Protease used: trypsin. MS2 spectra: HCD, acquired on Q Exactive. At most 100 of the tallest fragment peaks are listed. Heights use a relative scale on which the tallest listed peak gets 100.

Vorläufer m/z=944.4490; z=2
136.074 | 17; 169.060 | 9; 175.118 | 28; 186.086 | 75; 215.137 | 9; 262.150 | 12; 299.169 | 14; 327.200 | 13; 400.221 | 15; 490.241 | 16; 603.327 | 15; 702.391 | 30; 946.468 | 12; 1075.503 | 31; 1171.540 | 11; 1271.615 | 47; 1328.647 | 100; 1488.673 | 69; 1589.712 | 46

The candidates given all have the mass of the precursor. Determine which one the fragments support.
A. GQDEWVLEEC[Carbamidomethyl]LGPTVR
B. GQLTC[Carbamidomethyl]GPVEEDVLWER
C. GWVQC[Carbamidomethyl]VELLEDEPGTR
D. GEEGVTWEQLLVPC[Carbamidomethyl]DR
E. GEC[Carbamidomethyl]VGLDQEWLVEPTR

Option B.

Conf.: 99%
What each peak is: {"169.060": "b2-NH3", "175.118": "y1", "186.086": "b2", "215.137": "internal LT", "299.169": "b3", "400.221": "b4", "490.241": "y3", "603.327": "y4", "702.391": "y5", "946.468": "y7", "1075.503": "y8", "1271.615": "y10", "1328.647": "y11", "1488.673": "y12", "1589.712": "y13"}